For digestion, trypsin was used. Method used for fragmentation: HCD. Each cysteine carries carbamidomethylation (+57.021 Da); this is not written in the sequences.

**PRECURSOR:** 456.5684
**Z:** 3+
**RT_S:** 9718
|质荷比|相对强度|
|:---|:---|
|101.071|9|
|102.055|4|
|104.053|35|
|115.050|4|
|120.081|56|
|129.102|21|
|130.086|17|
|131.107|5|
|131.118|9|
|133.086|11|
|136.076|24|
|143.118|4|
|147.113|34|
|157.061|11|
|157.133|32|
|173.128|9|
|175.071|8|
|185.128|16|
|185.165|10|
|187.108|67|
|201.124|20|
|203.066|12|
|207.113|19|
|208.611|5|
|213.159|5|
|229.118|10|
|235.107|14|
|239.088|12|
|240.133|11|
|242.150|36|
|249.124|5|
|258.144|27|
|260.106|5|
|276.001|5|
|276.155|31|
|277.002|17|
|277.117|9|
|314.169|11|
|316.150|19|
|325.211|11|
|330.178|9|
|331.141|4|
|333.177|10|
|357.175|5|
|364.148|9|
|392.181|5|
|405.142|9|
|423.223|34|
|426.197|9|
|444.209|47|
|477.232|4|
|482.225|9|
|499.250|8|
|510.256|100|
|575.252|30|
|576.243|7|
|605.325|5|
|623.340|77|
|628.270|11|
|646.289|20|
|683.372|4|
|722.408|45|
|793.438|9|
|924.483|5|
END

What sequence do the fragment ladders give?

The neutral mass calculated from the precursor m/z 456.5684 and charge 3+ is 1366.683 Da.

Here is the y series, read from the C-terminus and starting from water plus a proton (19.018):
y1 147.113: +128.095 = K
y2 276.155: +129.042 = E
y3 423.223: +147.068 = F
y4 510.256: +87.033 = S
y5 623.340: +113.084 = L/I
y6 722.408: +99.068 = V
y7 793.438: +71.030 = A
y8 924.483: +131.045 = M
Gap between the last y ion and the whole peptide (MH+): 443.21 = an unresolved gap

Take a proton (1.007) as the start and read the b series from the N-terminus:
b2 203.066: +202.059 = a gap consistent with A + M, or D + S
b3 316.150: +113.084 = L/I
b4 444.209: +128.059 = Q
b5 575.252: +131.043 = M
b6 646.289: +71.037 = A

Putting the steps together: [gap 202.059]LQMAVLSFEK. This is not a full sequence. L stands for leucine or isoleucine, which have the same mass.

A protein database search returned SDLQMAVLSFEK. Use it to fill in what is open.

- SD: calculated 202.059, observed 202.059
Peptide mass: 1366.680 Da (calculated).

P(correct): 0.99
Peak annotations:
510.256  y4
623.340  y5
120.081  imm F
444.209  b4
722.408  y6
242.150  int(LQ)
104.053  imm M
147.113  y1
423.223  y3
276.155  y2
575.252  b5
258.144  y2-H2O
129.102  y1-H2O
646.289  b6
201.124  int(LS)
207.113  int(SF-CO)
316.150  b3
130.086  y1-NH3
235.107  int(SF)
203.066  b2
628.270  b6-H2O
229.118  int(DL)
185.165  int(VL-CO)
793.438  y7
364.148  int(SFE)
173.128  int(LS-CO)
277.117  int(FE)
426.197  b4-H2O
101.071  imm Q
175.071  a2
249.124  int(FE-CO)
357.175  int(DLQ)
924.483  y8
260.106  int(QM)
605.325  y5-H2O
213.159  int(VL)
331.141  int(QMA)
477.232  int(LSFE)
102.055  imm E